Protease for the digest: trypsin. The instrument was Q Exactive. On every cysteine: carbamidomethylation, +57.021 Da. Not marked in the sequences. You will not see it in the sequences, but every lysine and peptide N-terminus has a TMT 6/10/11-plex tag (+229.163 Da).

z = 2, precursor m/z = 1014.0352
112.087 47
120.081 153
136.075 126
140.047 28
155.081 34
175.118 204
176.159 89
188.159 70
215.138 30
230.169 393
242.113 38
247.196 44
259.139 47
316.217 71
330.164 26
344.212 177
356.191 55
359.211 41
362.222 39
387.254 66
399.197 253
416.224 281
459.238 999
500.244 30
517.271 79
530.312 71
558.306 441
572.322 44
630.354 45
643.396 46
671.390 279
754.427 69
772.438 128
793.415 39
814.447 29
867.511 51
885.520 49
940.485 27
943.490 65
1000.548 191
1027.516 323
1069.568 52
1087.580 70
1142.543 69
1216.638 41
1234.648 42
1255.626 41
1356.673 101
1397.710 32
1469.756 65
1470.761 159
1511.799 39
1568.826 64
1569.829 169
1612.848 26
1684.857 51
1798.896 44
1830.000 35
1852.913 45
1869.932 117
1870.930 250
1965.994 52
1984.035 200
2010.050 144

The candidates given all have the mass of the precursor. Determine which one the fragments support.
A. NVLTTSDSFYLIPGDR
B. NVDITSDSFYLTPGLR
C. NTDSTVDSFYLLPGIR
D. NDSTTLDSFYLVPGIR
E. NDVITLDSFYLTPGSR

E = NDVITLDSFYLTPGSR. Number of matched b and y ions: 3 for A, 8 for B, 2 for C, 4 for D and 22 for E.

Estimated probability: 0.99
Marked peaks:
- immonium R-NH3, 112.09
- immonium F, 120.08
- immonium Y, 136.08
- int. PG, 155.08
- y1+, 175.12
- int. IT, 215.14
- cleaved tag, 230.17
- int. PGS, 242.11
- a1+, 316.22
- int. TLD, 330.16
- b1+, 344.21
- y4-NH3+, 399.20
- y4+, 416.22
- b2+, 459.24
- y5-NH3+, 500.24
- y5+, 517.27
- a3+, 530.31
- b3+, 558.31
- y6+, 630.35
- a4+, 643.40
- b4+, 671.39
- b5-H2O+, 754.43
- b5+, 772.44
- y7+, 793.42
- b6-H2O+, 867.51
- b6+, 885.52
- y8+, 940.49
- b7+, 1000.55
- y9+, 1027.52
- b8-H2O+, 1069.57
- b8+, 1087.58
- y10+, 1142.54
- b9-H2O+, 1216.64
- b9+, 1234.65
- y11+, 1255.63
- y12+, 1356.67
- b10+, 1397.71
- y13+, 1469.76
- y14+, 1568.83